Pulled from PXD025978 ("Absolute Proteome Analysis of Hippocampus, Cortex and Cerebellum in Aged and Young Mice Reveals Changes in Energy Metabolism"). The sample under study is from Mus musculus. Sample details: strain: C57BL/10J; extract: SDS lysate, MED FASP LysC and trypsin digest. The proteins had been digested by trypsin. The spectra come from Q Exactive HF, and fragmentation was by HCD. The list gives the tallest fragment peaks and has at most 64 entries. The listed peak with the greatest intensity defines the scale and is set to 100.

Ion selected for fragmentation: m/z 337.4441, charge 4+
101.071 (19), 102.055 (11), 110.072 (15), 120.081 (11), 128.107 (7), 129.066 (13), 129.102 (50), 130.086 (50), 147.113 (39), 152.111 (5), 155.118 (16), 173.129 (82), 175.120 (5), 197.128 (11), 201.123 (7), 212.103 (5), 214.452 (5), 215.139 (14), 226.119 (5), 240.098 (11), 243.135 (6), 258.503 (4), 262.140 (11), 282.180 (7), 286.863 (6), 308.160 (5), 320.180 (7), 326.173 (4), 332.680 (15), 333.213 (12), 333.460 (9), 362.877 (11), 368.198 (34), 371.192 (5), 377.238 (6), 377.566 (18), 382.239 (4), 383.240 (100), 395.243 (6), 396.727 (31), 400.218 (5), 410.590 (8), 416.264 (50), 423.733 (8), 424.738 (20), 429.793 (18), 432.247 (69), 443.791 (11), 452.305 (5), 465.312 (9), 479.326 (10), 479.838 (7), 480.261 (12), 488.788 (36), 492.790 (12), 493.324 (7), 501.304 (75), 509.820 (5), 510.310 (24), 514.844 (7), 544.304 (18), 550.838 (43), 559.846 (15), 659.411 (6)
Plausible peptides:
- LEQLAARFDRK: high, 99%
Chemical formula: C59H99N19O17; Calculated mass: 1345.7466 Da; Share of listed intensity explained: 32%; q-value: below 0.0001; Protein match: Spectrin beta chain (Sptbn2, Q68FG2); Location: 423-433; Protein's organism: Mus musculus; Observed mass: 1345.747 Da
Peak identities:
- y1 +K, 147.113
- y2^2 +R, 152.111
- y6^2, 396.727
- y7^2 +A, 432.247
- y8^2 +L, 488.788
- b2 +LE, 243.135
- b3 +Q, 371.192
- y1-H2O, 129.102
- y1-NH3, 130.086
- y7-NH3^2, 423.733
- y9-NH3^2, 544.304
- a2, 215.139
- Q immonium, 101.071
- E immonium, 102.055
- F immonium, 120.081